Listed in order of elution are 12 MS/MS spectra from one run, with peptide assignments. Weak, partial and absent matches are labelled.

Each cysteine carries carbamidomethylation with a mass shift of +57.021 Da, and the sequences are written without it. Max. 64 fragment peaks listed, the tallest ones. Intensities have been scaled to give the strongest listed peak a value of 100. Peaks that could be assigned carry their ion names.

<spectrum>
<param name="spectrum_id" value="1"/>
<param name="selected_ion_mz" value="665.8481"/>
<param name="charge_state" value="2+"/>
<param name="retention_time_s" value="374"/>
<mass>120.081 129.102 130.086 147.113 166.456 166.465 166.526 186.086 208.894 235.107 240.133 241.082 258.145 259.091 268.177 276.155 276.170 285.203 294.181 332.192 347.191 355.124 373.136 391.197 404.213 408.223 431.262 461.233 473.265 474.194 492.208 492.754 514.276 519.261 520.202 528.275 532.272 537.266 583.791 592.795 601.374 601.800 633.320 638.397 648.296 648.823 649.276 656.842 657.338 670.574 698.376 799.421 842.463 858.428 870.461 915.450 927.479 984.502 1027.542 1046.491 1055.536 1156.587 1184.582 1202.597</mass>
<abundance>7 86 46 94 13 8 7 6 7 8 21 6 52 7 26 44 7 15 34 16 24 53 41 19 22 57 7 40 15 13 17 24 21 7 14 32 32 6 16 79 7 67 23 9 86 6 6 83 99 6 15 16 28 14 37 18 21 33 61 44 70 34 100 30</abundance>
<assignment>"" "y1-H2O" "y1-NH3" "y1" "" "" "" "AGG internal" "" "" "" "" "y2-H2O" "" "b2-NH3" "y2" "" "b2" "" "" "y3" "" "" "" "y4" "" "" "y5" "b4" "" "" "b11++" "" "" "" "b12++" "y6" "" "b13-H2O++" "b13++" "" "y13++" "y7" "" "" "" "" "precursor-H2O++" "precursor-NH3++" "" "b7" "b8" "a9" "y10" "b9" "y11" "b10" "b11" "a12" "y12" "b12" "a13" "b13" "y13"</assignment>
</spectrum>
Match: KRMGPGATAGGAEK (99%)
Matched intensity: 74%; Backbone bonds with an ion: 11 of 13; Protein match: Ras-related protein Rab-1A (RAB1A, P62820); Protein positions: 174-187

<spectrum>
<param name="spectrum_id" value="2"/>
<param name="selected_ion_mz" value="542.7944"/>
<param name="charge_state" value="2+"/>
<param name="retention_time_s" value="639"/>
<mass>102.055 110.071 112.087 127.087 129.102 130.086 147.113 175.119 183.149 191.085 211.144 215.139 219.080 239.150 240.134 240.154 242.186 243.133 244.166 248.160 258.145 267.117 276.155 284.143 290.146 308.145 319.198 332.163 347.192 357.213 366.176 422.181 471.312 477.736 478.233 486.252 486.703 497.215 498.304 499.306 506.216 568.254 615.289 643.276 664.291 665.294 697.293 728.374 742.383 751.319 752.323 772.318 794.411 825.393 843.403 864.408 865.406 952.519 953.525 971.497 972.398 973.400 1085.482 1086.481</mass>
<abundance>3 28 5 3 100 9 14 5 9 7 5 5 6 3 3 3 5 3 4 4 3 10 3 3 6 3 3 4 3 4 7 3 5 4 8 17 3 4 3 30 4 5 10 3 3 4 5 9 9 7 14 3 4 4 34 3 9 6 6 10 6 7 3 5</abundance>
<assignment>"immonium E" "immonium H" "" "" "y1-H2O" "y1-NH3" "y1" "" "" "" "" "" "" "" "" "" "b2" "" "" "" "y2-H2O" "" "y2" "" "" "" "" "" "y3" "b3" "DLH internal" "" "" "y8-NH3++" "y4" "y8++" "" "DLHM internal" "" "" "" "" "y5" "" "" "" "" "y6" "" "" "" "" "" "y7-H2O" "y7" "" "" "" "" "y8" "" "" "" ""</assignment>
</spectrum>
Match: IKDLHMAEK (99%)
Matched intensity: 54%; Backbone bonds with an ion: 8 of 8; Protein match: Golgin subfamily A member 4 (GOLGA4, Q13439); Protein positions: 333-341

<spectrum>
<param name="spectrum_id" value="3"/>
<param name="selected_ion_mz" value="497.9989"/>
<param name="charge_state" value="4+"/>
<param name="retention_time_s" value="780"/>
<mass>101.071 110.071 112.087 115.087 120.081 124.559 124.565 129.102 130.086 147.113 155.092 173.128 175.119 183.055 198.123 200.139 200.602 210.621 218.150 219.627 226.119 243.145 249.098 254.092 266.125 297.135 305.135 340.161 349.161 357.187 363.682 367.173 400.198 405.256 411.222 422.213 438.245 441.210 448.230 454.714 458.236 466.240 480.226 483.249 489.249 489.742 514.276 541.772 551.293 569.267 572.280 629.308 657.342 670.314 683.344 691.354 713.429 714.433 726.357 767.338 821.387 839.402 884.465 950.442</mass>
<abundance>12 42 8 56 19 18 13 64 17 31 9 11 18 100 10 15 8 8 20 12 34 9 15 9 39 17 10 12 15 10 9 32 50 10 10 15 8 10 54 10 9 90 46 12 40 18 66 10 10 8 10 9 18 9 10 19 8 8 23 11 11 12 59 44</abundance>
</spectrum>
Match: unassigned

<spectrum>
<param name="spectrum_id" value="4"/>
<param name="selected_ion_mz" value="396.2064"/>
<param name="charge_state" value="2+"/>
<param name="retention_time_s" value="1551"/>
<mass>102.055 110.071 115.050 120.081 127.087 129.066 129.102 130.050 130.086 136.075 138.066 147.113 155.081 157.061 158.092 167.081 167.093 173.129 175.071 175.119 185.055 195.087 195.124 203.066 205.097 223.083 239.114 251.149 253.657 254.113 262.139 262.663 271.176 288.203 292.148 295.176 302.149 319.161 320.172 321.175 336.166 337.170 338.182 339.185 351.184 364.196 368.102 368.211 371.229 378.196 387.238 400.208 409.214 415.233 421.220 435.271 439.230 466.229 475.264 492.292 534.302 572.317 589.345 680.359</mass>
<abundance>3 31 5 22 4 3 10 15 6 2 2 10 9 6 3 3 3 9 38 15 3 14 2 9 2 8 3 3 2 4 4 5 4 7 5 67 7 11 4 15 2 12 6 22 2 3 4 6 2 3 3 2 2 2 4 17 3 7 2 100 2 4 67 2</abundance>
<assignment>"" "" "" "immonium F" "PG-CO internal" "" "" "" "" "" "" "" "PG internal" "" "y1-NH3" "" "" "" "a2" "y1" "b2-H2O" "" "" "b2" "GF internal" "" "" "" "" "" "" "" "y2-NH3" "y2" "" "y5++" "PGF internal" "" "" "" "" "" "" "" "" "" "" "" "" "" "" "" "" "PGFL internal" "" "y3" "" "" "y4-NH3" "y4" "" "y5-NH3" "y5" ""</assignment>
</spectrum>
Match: DSPGFLR (90%)
Matched intensity: 58%; Backbone bonds with an ion: 5 of 6; Protein match: E3 ubiquitin-protein ligase HECTD1 (HECTD1, Q9ULT8); Protein positions: 2516-2522

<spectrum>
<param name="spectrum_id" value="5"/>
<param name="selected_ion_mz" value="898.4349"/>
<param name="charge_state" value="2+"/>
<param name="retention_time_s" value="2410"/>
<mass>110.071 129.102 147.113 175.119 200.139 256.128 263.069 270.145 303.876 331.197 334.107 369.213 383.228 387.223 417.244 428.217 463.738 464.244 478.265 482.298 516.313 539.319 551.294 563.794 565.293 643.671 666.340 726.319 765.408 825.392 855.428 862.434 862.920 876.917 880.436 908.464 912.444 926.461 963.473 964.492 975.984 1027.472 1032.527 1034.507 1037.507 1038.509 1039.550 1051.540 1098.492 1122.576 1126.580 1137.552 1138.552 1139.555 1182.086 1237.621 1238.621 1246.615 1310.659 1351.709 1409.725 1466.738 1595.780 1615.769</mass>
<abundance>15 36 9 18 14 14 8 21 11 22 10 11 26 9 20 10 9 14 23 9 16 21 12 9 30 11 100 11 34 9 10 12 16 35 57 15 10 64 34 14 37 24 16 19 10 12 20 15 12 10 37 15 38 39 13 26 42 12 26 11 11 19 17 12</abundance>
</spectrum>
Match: unassigned

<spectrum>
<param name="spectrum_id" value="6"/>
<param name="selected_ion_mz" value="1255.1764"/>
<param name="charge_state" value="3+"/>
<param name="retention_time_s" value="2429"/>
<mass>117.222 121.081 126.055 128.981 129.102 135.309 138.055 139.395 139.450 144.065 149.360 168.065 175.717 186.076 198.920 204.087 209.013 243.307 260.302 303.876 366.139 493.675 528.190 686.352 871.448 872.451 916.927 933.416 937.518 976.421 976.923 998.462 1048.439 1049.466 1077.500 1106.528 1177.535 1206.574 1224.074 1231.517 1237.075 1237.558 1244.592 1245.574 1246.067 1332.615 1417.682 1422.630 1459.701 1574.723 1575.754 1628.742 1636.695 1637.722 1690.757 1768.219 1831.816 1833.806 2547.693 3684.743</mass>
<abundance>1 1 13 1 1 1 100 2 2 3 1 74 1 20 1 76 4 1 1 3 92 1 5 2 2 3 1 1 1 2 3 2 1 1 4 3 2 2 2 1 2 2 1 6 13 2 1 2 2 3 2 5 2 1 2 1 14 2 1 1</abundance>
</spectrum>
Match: not identified

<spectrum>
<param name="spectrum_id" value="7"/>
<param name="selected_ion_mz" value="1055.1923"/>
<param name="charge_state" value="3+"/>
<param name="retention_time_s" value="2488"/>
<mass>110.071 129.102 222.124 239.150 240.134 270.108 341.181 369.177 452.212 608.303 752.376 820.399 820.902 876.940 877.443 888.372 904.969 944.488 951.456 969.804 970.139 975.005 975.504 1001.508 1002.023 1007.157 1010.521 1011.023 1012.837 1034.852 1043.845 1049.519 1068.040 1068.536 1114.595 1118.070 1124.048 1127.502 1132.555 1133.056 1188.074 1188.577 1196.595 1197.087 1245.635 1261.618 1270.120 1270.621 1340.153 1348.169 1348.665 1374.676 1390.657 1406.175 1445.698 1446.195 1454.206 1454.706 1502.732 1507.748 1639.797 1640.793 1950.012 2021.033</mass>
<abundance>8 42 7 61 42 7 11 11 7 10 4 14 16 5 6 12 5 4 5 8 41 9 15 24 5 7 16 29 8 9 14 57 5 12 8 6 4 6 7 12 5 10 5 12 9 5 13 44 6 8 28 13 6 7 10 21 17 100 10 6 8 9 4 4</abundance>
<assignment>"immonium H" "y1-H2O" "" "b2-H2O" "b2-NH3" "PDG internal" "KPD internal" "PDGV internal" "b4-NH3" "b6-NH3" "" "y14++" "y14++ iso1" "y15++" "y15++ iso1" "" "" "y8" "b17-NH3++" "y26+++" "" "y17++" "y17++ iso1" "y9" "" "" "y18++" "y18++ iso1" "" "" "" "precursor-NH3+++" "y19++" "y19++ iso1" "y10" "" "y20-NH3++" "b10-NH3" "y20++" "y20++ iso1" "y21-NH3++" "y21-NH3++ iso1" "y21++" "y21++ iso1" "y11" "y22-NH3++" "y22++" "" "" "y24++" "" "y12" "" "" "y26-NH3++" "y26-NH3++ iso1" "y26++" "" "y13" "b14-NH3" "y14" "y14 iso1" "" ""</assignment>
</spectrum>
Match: QKPDGVFQEDAPVIHQEMIGGLRNNNEK (99%)
Matched intensity: 66%; Backbone bonds with an ion: 16 of 27; Protein match: Complement C3 (C3, P01024); Protein positions: 1112-1139

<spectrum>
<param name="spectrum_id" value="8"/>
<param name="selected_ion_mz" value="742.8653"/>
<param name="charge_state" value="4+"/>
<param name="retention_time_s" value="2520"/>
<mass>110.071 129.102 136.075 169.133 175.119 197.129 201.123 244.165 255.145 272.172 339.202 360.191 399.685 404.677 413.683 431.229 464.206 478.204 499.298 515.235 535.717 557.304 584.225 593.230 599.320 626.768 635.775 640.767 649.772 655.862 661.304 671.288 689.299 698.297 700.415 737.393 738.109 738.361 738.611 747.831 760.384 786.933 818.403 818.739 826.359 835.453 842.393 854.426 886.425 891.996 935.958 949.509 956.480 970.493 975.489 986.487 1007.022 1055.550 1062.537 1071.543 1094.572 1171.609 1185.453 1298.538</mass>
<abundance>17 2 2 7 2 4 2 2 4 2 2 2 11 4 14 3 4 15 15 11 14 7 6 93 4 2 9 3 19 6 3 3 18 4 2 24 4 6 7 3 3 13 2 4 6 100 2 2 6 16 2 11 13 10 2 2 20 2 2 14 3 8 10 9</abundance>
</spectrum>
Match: unidentified

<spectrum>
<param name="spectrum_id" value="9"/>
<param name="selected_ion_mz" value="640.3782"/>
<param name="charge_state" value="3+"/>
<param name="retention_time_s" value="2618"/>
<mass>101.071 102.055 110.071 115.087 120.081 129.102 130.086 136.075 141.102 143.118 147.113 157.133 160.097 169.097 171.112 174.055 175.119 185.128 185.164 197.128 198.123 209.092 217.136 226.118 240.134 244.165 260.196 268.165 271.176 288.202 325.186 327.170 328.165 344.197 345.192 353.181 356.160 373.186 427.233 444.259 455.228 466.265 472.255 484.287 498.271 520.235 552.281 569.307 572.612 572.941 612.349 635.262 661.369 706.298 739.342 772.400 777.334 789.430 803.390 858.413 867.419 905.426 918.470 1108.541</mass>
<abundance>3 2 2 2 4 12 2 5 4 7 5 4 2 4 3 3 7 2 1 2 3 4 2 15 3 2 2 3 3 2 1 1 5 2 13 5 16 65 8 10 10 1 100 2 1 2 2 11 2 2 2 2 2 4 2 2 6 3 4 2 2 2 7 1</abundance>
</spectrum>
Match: unassigned

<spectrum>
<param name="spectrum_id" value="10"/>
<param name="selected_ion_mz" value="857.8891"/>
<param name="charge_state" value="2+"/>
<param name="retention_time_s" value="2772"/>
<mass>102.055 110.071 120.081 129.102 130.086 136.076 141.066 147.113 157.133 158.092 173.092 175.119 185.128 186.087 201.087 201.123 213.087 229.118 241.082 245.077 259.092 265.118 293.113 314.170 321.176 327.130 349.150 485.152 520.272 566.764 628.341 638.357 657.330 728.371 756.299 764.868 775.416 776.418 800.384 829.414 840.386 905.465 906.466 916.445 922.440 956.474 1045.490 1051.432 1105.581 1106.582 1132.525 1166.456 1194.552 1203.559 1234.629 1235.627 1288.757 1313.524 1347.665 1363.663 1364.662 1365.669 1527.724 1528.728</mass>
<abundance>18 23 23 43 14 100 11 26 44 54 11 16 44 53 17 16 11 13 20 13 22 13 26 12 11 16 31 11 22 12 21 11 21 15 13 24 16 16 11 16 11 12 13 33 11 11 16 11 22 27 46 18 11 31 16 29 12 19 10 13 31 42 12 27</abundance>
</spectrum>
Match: unknown

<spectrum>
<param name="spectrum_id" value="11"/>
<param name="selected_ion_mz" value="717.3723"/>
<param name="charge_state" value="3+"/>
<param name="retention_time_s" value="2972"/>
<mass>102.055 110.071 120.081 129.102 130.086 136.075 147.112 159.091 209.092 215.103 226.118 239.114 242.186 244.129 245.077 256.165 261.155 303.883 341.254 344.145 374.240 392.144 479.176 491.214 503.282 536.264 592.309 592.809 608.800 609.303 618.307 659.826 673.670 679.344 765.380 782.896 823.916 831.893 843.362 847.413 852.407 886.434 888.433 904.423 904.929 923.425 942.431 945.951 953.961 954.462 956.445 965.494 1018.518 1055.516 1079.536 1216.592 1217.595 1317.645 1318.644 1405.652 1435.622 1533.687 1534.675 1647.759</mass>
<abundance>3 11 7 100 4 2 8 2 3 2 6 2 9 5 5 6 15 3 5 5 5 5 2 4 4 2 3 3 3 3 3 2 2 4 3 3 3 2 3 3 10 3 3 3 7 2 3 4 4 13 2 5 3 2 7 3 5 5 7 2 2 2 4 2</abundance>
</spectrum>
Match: unknown

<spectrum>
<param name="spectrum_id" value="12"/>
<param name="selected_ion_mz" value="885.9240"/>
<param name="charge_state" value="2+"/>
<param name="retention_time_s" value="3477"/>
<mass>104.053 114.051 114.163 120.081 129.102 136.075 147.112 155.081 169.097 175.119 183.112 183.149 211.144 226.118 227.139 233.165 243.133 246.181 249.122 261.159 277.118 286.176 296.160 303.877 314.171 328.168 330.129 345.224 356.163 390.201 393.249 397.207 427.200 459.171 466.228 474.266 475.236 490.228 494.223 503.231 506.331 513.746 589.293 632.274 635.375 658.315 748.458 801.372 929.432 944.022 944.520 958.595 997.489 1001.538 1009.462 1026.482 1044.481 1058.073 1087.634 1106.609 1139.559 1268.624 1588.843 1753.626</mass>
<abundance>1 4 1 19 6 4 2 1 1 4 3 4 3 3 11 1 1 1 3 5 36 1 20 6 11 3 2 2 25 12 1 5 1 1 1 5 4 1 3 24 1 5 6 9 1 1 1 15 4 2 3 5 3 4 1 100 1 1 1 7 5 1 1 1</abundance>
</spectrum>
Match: not identified

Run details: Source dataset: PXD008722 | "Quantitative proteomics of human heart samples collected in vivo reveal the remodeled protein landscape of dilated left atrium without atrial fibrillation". Species of origin: Homo sapiens. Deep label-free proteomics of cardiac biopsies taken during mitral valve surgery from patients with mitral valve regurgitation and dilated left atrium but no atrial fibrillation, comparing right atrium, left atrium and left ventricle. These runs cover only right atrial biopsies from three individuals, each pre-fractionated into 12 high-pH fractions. Tissue homogenized, TCA precipitated, reduced/alkylated, Lys-C/trypsin in-solution digest, C18 SepPak desalting, high-pH reversed-phase prefractionation into 12 fractions; nano-LC C18 1 h gradient, Q Exactive HF, positive ESI, data-dependent Top12 HCD. Conditions of this sample: material: right atrium biopsy; clinical group: mitral valve regurgitation; fraction: 1. Digestion protease: trypsin. Precursor fragmentation: HCD.